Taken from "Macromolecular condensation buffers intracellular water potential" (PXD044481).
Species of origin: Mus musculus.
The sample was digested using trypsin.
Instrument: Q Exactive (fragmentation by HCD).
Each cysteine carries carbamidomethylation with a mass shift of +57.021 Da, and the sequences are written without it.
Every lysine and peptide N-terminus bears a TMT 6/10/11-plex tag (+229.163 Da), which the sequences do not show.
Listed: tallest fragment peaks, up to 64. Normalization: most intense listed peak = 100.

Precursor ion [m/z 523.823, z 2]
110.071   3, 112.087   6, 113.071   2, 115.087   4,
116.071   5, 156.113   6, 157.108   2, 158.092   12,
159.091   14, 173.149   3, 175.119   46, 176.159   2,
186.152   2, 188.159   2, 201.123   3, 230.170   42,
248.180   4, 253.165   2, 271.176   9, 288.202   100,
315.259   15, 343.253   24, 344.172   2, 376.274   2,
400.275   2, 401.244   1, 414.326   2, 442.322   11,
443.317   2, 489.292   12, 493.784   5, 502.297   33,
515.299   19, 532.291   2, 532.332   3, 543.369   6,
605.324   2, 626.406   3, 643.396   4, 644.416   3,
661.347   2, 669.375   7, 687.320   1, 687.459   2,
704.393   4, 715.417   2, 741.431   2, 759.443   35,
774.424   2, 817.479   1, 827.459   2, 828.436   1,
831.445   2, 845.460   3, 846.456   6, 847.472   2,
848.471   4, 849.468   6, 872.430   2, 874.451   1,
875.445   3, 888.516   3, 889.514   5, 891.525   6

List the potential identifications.
IVTTDLR (99%)

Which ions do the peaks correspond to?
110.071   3 unassigned, 112.087   6 imm R-NH3, 113.071   2 unassigned, 115.087   4 unassigned,
116.071   5 unassigned, 156.113   6 unassigned, 157.108   2 y1-H2O, 158.092   12 y1-NH3,
159.091   14 unassigned, 173.149   3 unassigned, 175.119   46 y1, 176.159   2 unassigned,
186.152   2 unassigned, 188.159   2 unassigned, 201.123   3 internal VT, 230.170   42 cleaved tag,
248.180   4 unassigned, 253.165   2 unassigned, 271.176   9 y2-NH3, 288.202   100 y2,
315.259   15 a1, 343.253   24 b1, 344.172   2 unassigned, 376.274   2 unassigned,
400.275   2 unassigned, 401.244   1 unassigned, 414.326   2 a2, 442.322   11 b2,
443.317   2 unassigned, 489.292   12 unassigned, 493.784   5 unassigned, 502.297   33 unassigned,
515.299   19 unassigned, 532.291   2 unassigned, 532.332   3 unassigned, 543.369   6 b3,
605.324   2 y5, 626.406   3 b4-H2O, 643.396   4 unassigned, 644.416   3 b4,
661.347   2 unassigned, 669.375   7 unassigned, 687.320   1 unassigned, 687.459   2 unassigned,
704.393   4 y6, 715.417   2 unassigned, 741.431   2 b5-H2O, 759.443   35 b5,
774.424   2 unassigned, 817.479   1 unassigned, 827.459   2 unassigned, 828.436   1 unassigned,
831.445   2 unassigned, 845.460   3 unassigned, 846.456   6 unassigned, 847.472   2 unassigned,
848.471   4 unassigned, 849.468   6 unassigned, 872.430   2 unassigned, 874.451   1 unassigned,
875.445   3 unassigned, 888.516   3 unassigned, 889.514   5 unassigned, 891.525   6 unassigned

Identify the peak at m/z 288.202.
That peak, m/z 288.202, is y2: the last 2 residues (LR), charge 1+.